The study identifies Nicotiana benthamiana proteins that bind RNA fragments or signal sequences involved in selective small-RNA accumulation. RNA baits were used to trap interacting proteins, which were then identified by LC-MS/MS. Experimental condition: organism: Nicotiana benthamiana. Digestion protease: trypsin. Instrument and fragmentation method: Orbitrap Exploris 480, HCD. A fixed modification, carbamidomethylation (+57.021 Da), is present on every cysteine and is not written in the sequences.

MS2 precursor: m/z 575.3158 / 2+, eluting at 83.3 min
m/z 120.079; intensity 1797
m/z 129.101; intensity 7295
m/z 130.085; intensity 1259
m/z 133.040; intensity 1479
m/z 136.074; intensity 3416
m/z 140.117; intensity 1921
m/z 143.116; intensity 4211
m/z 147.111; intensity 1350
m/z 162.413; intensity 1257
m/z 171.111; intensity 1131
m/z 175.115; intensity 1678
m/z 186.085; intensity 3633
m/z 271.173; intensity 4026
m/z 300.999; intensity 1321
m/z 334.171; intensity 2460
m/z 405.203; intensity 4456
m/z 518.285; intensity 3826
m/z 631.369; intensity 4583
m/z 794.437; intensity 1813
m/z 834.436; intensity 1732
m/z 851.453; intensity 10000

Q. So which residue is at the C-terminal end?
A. Lysine, K.

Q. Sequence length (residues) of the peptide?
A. Residues: 12.

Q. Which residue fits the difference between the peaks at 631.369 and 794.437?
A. Subtraction gives 163.068, which matches the residue mass of tyrosine (Y) (163.063).

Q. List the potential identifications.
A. AGGIGYILGNSK
Match probability: 0.99

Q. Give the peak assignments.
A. 147.111 y1 +K, 405.203 y4 +GNS, 518.285 y5 +L, 631.369 y6 +I, 794.437 y7 +Y, 851.453 y8 +G, 186.085 b3 +AGG, 129.101 y1-H2O, 130.085 y1-NH3, 834.436 y8-NH3, 143.116 internal-GI-CO, 171.111 internal-GI, 334.171 internal-IGY, 136.074 Y immonium

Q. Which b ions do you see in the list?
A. b3.